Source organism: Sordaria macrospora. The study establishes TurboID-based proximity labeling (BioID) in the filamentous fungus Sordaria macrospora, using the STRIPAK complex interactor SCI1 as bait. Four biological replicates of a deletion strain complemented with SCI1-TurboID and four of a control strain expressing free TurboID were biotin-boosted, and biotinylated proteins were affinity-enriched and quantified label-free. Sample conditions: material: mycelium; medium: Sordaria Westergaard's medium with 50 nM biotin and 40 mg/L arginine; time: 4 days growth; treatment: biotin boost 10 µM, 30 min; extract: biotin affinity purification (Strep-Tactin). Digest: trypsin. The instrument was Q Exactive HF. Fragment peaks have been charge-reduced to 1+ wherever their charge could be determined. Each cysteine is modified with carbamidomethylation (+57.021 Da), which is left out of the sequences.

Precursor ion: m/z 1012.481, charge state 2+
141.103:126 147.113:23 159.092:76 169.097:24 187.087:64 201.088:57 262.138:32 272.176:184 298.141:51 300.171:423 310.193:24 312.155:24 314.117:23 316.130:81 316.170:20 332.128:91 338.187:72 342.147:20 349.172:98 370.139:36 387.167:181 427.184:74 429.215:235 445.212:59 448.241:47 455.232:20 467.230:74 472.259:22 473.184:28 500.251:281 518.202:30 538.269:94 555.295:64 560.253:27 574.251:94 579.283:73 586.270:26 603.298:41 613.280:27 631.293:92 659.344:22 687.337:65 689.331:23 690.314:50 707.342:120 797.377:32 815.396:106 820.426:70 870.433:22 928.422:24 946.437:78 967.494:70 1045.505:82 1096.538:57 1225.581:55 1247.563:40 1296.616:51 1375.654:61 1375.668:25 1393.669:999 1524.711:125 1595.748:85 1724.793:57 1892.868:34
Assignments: 147.113 y1+ +K | 262.138 y2+ +D | 349.172 y3+ +S | 448.241 y4+ +V | 579.283 y5+ +M | 707.342 y6+ +Q | 820.426 y7+ +I | 967.494 y8+ +F | 1096.538 y9+ +E | 1225.581 y10+ +E | 1296.616 y11+ +A | 1393.669 y12+ +P | 1524.711 y13+ +M | 1595.748 y14+ +A | 1724.793 y15+ +E | 300.171 b2+ +LW | 429.215 b3+ +E | 500.251 b4+ +A | 631.293 b5+ +M | 928.422 b8+ +PAE | 689.331 y6-H2O+ | 690.314 y6-NH3+ | 1375.654 y12-H2O+ | 1892.868 y16-H2O+ | 272.176 a2+ | 472.259 a4+ | 603.298 a5+ | 141.103 PA-CO internal | 169.097 PA internal | 201.088 EA internal | 298.141 PAE internal | 314.117 EAM-H2O internal | 316.130 WE internal | 332.128 EAM internal | 387.167 WEA internal | 427.184 PAEE internal | 574.251 PAEEF internal | 687.337 PAEEFI internal | 159.092 imm(W)
Peptide: LWEAMPAEEFIQMVSDK (confidence 99%)
Intensity explained: 80% | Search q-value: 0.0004 | Order not fixed by the main ion series: L1-W2